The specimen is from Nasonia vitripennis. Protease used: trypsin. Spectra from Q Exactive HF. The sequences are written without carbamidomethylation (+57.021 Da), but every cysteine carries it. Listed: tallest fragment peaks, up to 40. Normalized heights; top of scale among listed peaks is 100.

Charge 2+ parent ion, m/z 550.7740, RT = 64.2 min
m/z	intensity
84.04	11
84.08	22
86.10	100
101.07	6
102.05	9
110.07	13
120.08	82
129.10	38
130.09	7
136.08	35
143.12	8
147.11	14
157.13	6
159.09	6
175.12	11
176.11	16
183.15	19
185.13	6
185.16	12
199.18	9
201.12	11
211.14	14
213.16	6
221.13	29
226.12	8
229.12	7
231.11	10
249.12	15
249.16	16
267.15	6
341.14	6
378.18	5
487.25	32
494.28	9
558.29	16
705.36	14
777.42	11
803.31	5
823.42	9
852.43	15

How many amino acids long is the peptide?
Number of residues: 9.

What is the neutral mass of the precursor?
Result 1099.533 Da; calc: (m/z − 1.00728) × 2.

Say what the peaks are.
{"immonium Q-NH3": 84.04, "immonium K-NH3": 84.08, "immonium Q": 101.07, "immonium F": 120.08, "y1-H2O": 129.10, "y1-NH3": 130.09, "y1": 147.11, "a2": 221.13, "b2-H2O": 231.11, "b2": 249.12, "int(PQD)": 341.14, "b3-H2O": 378.18, "y4": 487.25, "y5": 558.29, "y6": 705.36, "y7": 852.43}

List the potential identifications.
{"FTFFAPQDK": "secure"}